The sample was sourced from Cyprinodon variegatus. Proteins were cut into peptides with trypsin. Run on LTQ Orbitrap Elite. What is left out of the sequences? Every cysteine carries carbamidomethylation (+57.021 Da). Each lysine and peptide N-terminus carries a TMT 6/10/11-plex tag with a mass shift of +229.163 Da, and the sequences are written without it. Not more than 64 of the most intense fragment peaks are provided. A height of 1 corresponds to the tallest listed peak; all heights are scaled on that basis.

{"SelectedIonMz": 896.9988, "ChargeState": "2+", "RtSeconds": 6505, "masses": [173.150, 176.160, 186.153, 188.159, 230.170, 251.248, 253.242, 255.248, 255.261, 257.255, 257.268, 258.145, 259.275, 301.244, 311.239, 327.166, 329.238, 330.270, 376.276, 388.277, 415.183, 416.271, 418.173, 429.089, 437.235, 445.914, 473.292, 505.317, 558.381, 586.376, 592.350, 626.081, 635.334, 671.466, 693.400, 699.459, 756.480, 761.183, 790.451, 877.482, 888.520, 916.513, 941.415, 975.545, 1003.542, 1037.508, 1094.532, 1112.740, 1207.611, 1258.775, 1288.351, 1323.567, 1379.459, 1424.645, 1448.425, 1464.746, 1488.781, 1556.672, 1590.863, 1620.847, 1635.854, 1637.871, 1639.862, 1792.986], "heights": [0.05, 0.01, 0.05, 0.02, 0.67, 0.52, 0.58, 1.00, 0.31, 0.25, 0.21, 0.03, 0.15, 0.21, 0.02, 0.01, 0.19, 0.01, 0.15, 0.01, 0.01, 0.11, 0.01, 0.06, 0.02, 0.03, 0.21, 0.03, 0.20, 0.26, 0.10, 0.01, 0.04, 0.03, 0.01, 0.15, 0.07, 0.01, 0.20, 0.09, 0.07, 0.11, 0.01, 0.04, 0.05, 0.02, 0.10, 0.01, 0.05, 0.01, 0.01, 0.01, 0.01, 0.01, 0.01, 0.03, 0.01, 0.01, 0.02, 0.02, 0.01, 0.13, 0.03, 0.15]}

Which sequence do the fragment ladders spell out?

The 2+ precursor at m/z 896.9988 corresponds to a neutral mass of 1791.983 Da.

The y ladder begins at 19.018 (water plus a proton) and is read from the C-terminus:
y1 376.276: +357.258 = K(+229.16)
y2 505.317: +129.041 = E
y3 592.350: +87.033 = S
y4 693.400: +101.050 = T
y5 790.451: +97.051 = P
y6 877.482: +87.031 = S
y7 1037.508: +160.026 = C(+57.02)
y8 1094.532: +57.024 = G
y9 1207.611: +113.079 = L/I
y ion 1464.746: +257.135 = a gap that fits A + W, or R + T (order open)
Remainder from the last y ion to MH+: 328.24 = V with the terminal +229.16

b ions: N-terminus first, starting mass one proton (1.007):
b1 329.238: +328.231 = V with the terminal +229.16
b2 416.271: +87.033 = S
b3 473.292: +57.021 = G
b4 586.376: +113.084 = L/I
b5 699.459: +113.083 = L/I
b6 756.480: +57.021 = G
b7 916.513: +160.033 = C(+57.02)
b8 1003.542: +87.029 = S

VSGLLGCSPTSEK matches; calculated mass 1791.981 Da. The masses do not tell L from I, so that choice is not read from the ladders.

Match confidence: 99%
Explained peaks: 376.276 y1+; 505.317 y2+; 592.350 y3+; 693.400 y4+; 790.451 y5+; 877.482 y6+; 1037.508 y7+; 1094.532 y8+; 1207.611 y9+; 1464.746 y12+; 329.238 b1+; 416.271 b2+; 473.292 b3+; 586.376 b4+; 699.459 b5+; 756.480 b6+; 916.513 b7+; 1003.542 b8+; 301.244 a1+; 388.277 a2+; 558.381 a4+; 671.466 a5+; 888.520 a7+; 975.545 a8+; 1792.986 p+; 258.145 int SGL; 415.183 int PTSE; 418.173 int LGCS; 230.170 intact tag